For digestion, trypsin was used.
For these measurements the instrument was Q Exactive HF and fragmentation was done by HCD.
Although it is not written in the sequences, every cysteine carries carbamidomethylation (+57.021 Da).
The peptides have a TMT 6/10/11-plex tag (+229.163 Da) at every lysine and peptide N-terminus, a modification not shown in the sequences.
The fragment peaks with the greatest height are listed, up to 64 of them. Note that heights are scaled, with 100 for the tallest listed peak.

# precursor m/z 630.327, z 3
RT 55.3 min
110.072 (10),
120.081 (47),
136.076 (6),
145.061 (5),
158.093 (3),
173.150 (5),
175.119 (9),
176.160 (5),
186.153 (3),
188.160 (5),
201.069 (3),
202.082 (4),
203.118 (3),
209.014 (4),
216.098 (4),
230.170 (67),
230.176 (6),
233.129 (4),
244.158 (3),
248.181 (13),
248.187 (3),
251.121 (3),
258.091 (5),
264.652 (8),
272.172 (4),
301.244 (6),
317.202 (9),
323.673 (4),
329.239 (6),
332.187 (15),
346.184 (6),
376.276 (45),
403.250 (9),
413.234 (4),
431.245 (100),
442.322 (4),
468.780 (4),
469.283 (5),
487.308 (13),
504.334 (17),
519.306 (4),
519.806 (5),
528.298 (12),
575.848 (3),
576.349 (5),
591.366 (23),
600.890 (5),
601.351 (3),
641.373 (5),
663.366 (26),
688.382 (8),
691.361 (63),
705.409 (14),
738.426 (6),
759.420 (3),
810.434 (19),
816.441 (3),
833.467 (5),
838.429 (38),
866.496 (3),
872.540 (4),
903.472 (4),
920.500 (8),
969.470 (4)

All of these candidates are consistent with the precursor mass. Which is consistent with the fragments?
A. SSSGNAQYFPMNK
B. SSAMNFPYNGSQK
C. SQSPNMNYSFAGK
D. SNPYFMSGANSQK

Best fit: D
b and y ions with a match: 2 for A, 4 for B, 4 for C and 12 for D.

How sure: 0.99
Explained peaks:
120.08	imm. F
136.08	imm. Y
145.06	int(SG)
202.08	int(NS)
216.10	int(SQ)
230.17	tag ion
244.16	y2-NH3++
317.20	b1+
376.28	y1+
403.25	a2+
413.23	b2-H2O+
431.25	b2+
487.31	y2-NH3+
504.33	y2+
528.30	b3+
591.37	y3+
663.37	a4+
688.38	y4-NH3+
691.36	b4+
705.41	y4+
759.42	y5-NH3+
810.43	a5+
816.44	y6-NH3+
833.47	y6+
838.43	b5+
903.47	y7-NH3+
920.50	y7+
969.47	b6+